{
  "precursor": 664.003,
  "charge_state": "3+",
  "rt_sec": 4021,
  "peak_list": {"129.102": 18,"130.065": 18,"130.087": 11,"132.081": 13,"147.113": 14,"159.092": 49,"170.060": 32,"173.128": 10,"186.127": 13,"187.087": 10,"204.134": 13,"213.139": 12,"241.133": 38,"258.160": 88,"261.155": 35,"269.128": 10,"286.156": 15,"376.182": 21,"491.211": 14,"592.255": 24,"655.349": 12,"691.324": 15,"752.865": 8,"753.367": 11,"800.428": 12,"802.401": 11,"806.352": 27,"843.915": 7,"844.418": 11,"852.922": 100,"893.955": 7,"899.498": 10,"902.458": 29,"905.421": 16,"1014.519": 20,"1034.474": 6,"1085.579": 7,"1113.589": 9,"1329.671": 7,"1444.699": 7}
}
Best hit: WVTVTRNVEVDVTDDGGK
Assignment confidence: 0.99
Mods: none | Chemical formula: C85H136N24O31 | Monoisotopic mass: 1988.9803 Da | Cleavages seen: 13 of 17 | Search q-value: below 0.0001 | Protein: Titin isoform X1 (LOC113495447, A0A7E5VNR1) | Residues: 3951-3968 | Protein's organism: Trichoplusia ni | Measured neutral mass: 1988.987 Da
Identified fragments:
852.92 y16++
258.16 a2+
159.09 immonium W
261.16 y3+
902.46 y17++
806.35 y8+
592.26 y6+
376.18 y4+
129.10 y1-H2O+
905.42 y9+
691.32 y7+
286.16 b2+
147.11 y1+
491.21 y5+
204.13 y2+
802.40 y15++
130.09 y1-NH3+
753.37 y14++ isotope
844.42 y16-NH3++
752.87 y14++
843.92 y16-H2O++
1085.58 b9+

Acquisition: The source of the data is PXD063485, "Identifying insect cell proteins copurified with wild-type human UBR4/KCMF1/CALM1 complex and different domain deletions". The sample analysed here came from Trichoplusia ni. Experimental condition: strain: High Five cells; material: purified recombinant human UBR4/KCMF1/CALM1 complex with copurified insect proteins; extract: HisTrap affinity and size-exclusion purification. The proteins had been digested by trypsin. Fragmentation was carried out by HCD, with Orbitrap Exploris 480 as the instrument.